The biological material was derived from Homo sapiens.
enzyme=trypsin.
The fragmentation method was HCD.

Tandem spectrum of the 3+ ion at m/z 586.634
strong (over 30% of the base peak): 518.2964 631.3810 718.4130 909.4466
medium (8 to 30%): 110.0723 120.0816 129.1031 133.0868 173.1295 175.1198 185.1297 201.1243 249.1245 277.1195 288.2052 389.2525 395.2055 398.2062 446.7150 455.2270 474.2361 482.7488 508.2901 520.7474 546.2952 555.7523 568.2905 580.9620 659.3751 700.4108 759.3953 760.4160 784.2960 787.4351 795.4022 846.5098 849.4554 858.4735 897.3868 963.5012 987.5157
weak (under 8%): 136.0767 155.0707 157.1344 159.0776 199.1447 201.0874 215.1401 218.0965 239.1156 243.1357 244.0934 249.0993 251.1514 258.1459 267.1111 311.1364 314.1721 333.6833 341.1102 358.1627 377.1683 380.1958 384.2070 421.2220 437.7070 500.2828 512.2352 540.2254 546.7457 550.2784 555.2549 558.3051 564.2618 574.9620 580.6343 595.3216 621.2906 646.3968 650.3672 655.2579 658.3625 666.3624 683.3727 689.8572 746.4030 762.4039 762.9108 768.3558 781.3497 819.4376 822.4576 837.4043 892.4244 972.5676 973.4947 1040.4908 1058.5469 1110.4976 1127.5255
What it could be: {"KEHISAENMSLETLR": "high"}
Calculated monoisotopic mass: 1756.8778 Da; Share of listed intensity explained: 56%; Backbone bonds with an ion: 13 of 14; Protein match: DNA repair protein XRCC4 (XRCC4, Q13426); Location: 311-325; Protein's organism: Homo sapiens; Observed mass: 1756.880 Da
Annotated peaks: y1 = 175.1198; y2 = 288.2052; y3 = 389.2525; y4 = 518.2964; y5 = 631.3810; y6 = 718.4130; y7 = 849.4554; y8 = 963.5012; b2 = 258.1459; b3 = 395.2055; b4 = 508.2901; b5 = 595.3216; b6 = 666.3624; b6(2+) = 333.6833; b7 = 795.4022; b7(2+) = 398.2062; b8 = 909.4466; b8(2+) = 455.2270; b9 = 1040.4908; b9(2+) = 520.7474; b10 = 1127.5255; b10(2+) = 564.2618; y4-H2O = 500.2828; b8-NH3 = 892.4244; b8-NH3(2+) = 446.7150; b9-NH3(2+) = 512.2352; b10-NH3 = 1110.4976; b10-H2O(2+) = 555.2549; b10-NH3(2+) = 555.7523; p-H2O(3+) = 580.6343; p-NH3(3+) = 580.9620; int(SA) = 159.0776; int(IS-CO) = 173.1295; int(AE) = 201.0874; int(IS) = 201.1243; int(TL) = 215.1401; int(EH-CO) = 239.1156; int(LE) = 243.1357; int(EN) = 244.0934; int(EH-H2O) = 249.0993; int(HI) = 251.1514; int(EH) = 267.1111; int(EHI) = 380.1958; Imm-H = 110.0723